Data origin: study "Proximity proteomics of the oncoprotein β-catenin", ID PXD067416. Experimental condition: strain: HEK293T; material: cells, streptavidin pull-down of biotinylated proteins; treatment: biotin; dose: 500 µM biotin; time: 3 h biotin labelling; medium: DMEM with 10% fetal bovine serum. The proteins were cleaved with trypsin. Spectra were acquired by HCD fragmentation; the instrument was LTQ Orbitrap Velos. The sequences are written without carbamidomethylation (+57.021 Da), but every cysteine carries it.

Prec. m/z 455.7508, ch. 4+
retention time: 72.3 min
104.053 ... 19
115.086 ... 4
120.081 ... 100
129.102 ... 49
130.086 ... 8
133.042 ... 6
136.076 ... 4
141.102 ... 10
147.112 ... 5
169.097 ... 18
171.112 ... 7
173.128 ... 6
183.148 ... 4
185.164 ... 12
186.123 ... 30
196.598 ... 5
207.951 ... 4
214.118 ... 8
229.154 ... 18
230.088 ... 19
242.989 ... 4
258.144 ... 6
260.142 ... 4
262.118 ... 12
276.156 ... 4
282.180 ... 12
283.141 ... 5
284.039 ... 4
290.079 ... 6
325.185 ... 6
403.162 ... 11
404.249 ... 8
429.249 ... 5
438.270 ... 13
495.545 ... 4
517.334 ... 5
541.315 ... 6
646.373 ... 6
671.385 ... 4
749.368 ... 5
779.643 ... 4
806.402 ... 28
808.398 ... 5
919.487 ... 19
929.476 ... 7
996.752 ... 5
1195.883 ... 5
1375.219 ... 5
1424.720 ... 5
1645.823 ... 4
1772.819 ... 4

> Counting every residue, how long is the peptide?
Length: 15 residues.

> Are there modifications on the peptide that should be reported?
No modifications to list.

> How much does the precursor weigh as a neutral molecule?
It is 1818.974 Da, since (m/z − 1.00728) × 4 gives that value.

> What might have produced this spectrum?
{"MKPALFNVLCEIKEK": "99%"}

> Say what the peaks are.
147.112 [y1]; 276.156 [y2]; 404.249 [y3]; 517.334 [y4]; 646.373 [y5]; 806.402 [y6]; 919.487 [y7]; 260.142 [b2]; 541.315 [b5]; 129.102 [y1-H2O]; 130.086 [y1-NH3]; 258.144 [y2-H2O]; 282.180 [internal-PAL]; 403.162 [internal-LCE]; 429.249 [internal-PALF]; 104.053 [Imm-M]; 120.081 [Imm-F]; 133.042 [Imm-C(cam)]